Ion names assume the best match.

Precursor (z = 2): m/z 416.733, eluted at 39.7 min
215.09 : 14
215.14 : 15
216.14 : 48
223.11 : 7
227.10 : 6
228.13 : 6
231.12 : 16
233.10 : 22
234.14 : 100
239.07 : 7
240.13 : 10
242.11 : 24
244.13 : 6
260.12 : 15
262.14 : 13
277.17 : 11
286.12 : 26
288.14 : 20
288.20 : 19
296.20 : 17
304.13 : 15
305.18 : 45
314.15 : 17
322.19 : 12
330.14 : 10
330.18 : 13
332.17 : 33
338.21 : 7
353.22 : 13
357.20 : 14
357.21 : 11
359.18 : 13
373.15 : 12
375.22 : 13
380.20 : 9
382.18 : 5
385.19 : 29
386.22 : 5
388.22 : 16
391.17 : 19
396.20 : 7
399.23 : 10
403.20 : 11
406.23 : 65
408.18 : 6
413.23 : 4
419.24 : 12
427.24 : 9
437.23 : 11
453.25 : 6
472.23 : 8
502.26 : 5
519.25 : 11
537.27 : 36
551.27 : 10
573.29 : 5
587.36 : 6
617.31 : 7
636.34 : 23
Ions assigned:
  234.14 y_2
  305.18 y_3
  406.23 y_4
  537.27 y_5
  636.34 y_6
  296.20 b_3
  427.24 b_4
  216.14 y_2-H2O
  388.22 y_4-H2O
  519.25 y_5-H2O
  286.12 internal MTA-H2O
  304.13 internal MTA
  314.15 internal VMT-H2O
  332.17 internal VMT
  391.17 internal MTAS
  403.20 internal VMTA
Suggested sequence: PVVMTASK (very high)
Molecular formula: C36H65N9O11S
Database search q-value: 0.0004
Cleavage: one end was not made by the enzyme
Order taken from the database: P1-V2, S7-K8

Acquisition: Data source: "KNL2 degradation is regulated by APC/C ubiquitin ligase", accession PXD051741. The sample was taken from Arabidopsis thaliana. Sample details: extract: IgG bead affinity purification, in-gel tryptic digest. The digestion used trypsin. The instrument used was maXis.